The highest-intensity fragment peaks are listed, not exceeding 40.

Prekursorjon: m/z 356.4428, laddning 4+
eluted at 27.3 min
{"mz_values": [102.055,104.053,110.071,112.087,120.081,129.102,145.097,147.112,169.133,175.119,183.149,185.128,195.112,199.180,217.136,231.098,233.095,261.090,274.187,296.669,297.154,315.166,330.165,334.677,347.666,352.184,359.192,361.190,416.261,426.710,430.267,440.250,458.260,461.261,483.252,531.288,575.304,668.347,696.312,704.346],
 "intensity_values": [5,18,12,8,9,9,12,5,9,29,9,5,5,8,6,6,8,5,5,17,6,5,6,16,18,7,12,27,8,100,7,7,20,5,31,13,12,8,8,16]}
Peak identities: y1 +R (175.119) | y4^2 +NFR (296.669) | y5^2 +E (361.190) | y6^2 +M (426.710) | y7^2 +L (483.252) | b3 +KTE (359.192) | b4 +V (458.260) | y3-17 (461.261) | y4-17 (575.304) | y5-17 (704.346) | b4-18 (440.250) | a4 (430.267) | parent-17^4 (352.184) | int TE (231.098) | int ME-28 (233.095) | int ME (261.090) | int TEV (330.165) | immonium E (102.055) | immonium M (104.053) | immonium R-17 (112.087) | immonium F (120.081)
Suggested sequence: KTEVLMENFRR - 99%
Elemental formula: C61H103N19O18S
Precursor error: -2.0 ppm
Backbone bonds with an ion: 6 of 10
From protein: RuvB-like 1 (RUVBL1, Q9Y265)
Organism: Homo sapiens

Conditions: In terms of species, the sample is from Homo sapiens. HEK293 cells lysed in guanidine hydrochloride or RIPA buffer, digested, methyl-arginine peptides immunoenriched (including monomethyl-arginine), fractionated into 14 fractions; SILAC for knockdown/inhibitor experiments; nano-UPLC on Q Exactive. Conditions of this sample: strain: HEK293; material: cells; extract: total proteome; method: SILAC labelling; fraction: 02. Digestion: trypsin. Precursor fragmentation: HCD.